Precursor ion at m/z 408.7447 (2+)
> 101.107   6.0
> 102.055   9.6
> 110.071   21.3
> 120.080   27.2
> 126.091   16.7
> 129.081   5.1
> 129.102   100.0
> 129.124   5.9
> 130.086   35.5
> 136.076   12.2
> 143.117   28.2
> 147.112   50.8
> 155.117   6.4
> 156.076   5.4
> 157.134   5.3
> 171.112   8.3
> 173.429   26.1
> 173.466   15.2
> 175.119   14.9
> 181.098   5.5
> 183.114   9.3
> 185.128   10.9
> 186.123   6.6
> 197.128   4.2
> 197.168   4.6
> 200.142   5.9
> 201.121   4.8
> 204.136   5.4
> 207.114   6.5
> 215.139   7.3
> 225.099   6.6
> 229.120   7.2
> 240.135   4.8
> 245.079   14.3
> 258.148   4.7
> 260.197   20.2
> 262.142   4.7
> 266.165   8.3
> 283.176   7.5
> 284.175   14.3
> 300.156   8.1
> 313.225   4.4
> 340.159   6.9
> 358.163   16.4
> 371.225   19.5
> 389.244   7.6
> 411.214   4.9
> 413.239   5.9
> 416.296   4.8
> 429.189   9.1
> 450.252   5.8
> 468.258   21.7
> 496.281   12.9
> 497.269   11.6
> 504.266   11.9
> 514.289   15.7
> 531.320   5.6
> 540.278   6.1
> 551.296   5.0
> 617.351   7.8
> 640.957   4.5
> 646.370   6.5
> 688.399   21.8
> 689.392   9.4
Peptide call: KAIDELK
Match probability: 85%
Not ruled out: KALDEIK - 10%
Mods: none | Chemical formula: C36H65N9O12 | Precursor error: -0.5 ppm | Explained intensity: 42% | Backbone bonds with an ion: 6 of 6 | Organism: Fusobacterium nucleatum | Stretches of unproven order: none
Ions assigned for the first candidate: y1+ at 147.112, y2+ at 260.197, y3+ at 389.244, y4+ at 504.266, y5+ at 617.351, y6+ at 688.399, b2+ at 200.142, b3+ at 313.225, y1-H2O+ at 129.102, y1-NH3+ at 130.086, y3-H2O+ at 371.225, b2-NH3+ at 183.114, a1+ at 101.107, internal AID at 300.156, internal IDE at 358.163, Imm-E at 102.055

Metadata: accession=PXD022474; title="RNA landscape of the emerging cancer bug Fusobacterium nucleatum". Species: Fusobacterium nucleatum subsp. nucleatum ATCC 23726. Experimental condition: strain: ATCC 23726. The protease here was trypsin. The spectra come from Orbitrap Fusion, and fragmentation was by HCD.